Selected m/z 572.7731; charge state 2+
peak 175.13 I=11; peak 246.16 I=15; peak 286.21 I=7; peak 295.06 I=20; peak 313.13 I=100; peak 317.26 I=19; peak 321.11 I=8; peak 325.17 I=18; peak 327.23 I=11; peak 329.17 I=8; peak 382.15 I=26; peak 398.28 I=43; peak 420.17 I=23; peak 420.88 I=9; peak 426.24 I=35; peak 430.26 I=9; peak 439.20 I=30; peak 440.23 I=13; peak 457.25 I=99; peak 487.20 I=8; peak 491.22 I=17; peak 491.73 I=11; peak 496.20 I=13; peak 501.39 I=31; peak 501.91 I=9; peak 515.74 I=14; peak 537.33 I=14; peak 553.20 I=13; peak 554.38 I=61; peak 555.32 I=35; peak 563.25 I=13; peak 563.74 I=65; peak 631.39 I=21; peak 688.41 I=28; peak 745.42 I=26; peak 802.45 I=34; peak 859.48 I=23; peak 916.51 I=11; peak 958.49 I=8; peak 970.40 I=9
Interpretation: GGGGGGGGGGGSLAAR [0.99]
Formula: C43H73N19O18; Monoisotopic mass: 1143.5381 Da; Measured neutral mass: 1143.532 Da
Explained peaks:
| m/z | ion |
|---|---|
| 175.13 | y1 +R |
| 246.16 | y2 +A |
| 317.26 | y3 +A |
| 430.26 | y4 +L |
| 631.39 | y7 +GGS |
| 688.41 | y8 +G |
| 745.42 | y9 +G |
| 802.45 | y10 +G |
| 859.48 | y11 +G |
| 916.51 | y12 +G |
| 487.20 | y13++ +G |
| 515.74 | y14++ +G |
| 286.21 | b5 |
| 457.25 | b8 +GGG |
| 970.40 | b15 |
| 325.17 | b6-H2O |
| 382.15 | b7-H2O |
| 439.20 | b8-H2O |
| 496.20 | b9-H2O |
| 553.20 | b10-H2O |
| 563.74 | p-H2O++ |

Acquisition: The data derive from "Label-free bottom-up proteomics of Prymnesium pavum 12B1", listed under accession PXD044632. Material from Prymnesium parvum was analysed. Sample conditions: strain: 12B1; material: lyophilized cell pellet; extract: tryptic peptides (urea/SDS lysate). The proteins were cleaved with trypsin. Instrument: Orbitrap Fusion (fragmentation by CID). Low-resolution MS/MS; allow 0.5 m/z on fragment masses.